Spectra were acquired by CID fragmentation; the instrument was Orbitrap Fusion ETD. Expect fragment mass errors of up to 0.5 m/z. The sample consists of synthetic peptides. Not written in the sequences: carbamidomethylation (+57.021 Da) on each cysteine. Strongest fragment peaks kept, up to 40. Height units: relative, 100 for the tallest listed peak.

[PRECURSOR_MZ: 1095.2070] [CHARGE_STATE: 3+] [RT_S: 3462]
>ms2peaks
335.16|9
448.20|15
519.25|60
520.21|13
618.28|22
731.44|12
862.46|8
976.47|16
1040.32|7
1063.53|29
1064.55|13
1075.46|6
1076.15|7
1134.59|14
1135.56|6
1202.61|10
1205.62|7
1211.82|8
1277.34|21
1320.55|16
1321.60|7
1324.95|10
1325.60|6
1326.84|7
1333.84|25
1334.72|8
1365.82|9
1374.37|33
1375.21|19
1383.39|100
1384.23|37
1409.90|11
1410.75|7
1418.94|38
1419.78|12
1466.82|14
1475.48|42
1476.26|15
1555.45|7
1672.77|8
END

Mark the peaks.
1383.39 b25++ | 519.25 y4+ | 1475.48 b27++ | 1418.94 b26++ | 1374.37 b25-H2O++ | 1063.53 y9+ | 1333.84 b24++ | 618.28 y5+ | 1277.34 b23++ | 1320.55 y12+ | 976.47 y8+ | 448.20 y3+ | 1134.59 y10+ | 520.21 y4+ 13C | 1064.55 y9+ 13C | 731.44 y6+ | 1409.90 b26-H2O++ | 1324.95 b24-H2O++ or b24-NH3++ | 1202.61 b11+ | 335.16 y2+ | 1211.82 b22++ | 862.46 y7+ | 1672.77 b15+ | 1205.62 y11+ | 1321.60 y12+ 13C | 1555.45 b28++ | 1040.32 b18++ | 1135.56 y10+ 13C | 1075.46 b19++

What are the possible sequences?
LALENMTKATELEDIYQDAASNMLVAICR [confident, 99%]

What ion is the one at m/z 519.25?
m/z 519.25 = y4+; the last 4 residues (AICR), charge 1+.

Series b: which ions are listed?
b11, b15, b18, b19, b22, b23, b24, b25, b26, b27 and b28.

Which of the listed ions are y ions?
y2, y3, y4, y5, y6, y7, y8, y9, y10, y11 and y12.

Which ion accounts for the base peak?
mz=1383.39; ion=b25++; description=the first 25 residues (LALENMTKATELEDIYQDAASNMLV), charge 2+